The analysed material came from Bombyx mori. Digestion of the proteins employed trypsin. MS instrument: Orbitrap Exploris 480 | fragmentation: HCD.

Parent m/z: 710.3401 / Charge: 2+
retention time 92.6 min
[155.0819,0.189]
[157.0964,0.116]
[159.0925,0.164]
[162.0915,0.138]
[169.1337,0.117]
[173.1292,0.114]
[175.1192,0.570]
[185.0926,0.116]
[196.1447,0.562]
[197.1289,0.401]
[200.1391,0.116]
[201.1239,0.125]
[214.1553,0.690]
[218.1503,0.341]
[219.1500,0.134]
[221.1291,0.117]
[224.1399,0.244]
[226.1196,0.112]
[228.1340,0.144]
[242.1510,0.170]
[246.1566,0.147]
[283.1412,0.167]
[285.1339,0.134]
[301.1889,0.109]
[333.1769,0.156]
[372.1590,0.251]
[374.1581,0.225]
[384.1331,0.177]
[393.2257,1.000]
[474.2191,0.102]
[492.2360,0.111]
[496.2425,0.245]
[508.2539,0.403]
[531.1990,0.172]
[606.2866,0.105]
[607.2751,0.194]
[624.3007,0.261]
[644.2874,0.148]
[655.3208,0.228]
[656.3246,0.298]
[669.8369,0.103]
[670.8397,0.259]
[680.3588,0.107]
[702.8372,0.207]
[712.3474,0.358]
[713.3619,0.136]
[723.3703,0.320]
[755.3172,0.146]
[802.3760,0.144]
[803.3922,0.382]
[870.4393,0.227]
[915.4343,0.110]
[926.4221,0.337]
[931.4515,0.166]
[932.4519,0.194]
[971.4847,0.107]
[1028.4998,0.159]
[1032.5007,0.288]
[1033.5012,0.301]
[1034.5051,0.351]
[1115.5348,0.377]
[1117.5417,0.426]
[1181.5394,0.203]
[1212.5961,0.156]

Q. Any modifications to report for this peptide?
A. Yes, namely oxidation on M3 and deamidation on N8.

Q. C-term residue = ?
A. The residue is arginine (R).

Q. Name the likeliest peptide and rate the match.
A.
1. QIM[+15.9949]TQFFN[+0.9840]FAR [secure, 99%]

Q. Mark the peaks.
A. 175.1192 = y1 | 214.1553 = a2 | 224.1399 = b2-18 | 242.1510 = b2 | 246.1566 = y2 | 372.1590 = b3-17 | 393.2257 = y3 | 508.2539 = y4 | 655.3208 = y5

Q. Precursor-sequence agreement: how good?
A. The calculated value is m/z 710.3399, and the resulting error is +0.3 ppm.